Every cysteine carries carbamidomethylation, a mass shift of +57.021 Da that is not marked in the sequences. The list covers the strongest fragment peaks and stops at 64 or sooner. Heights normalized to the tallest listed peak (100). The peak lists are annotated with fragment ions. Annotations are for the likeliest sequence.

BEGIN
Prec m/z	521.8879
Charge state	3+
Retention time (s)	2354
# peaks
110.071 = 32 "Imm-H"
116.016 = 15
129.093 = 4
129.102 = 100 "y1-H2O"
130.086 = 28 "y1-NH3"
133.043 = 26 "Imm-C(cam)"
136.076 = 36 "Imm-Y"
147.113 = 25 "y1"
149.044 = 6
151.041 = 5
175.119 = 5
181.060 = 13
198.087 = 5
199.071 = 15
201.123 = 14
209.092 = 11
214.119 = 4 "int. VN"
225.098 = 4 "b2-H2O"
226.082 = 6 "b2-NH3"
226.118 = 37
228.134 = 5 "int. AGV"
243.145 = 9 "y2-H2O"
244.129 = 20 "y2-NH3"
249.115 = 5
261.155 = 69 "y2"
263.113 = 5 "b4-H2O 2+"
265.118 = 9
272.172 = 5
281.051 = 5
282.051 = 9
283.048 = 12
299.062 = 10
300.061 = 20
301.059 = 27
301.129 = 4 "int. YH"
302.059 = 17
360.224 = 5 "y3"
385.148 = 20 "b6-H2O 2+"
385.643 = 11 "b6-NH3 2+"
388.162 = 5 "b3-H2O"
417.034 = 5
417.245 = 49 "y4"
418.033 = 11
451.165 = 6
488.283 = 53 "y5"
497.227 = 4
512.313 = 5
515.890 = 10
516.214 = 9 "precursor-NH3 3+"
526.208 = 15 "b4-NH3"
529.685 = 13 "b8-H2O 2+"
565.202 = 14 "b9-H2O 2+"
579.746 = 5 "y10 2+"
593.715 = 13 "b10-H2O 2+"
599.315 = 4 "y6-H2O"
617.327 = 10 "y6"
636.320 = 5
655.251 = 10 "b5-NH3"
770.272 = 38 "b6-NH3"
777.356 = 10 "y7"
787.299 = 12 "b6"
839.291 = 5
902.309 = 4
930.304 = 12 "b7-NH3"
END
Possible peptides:
1. QNYHEDCEAGVNK	0.99
Modified residues: only the fixed ones | Elemental formula: C63H94N20O25S | Theoretical neutral mass: 1562.6420 Da | Explained intensity: 69% | Cleavages seen: 8 of 12 | Source protein: Ferritin (TRIADDRAFT_37648, B3RTK1) | Precursor neutral mass: 1562.642 Da | Residues the ladder does not order: Q1-Y3, H4-D6

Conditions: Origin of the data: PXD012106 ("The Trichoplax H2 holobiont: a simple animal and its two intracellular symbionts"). Source species: Trichoplax sp. H2. The sample: material: whole animals. The peptides result from digestion with trypsin. Mass spectrometer: Q Exactive. Fragmentation method: HCD.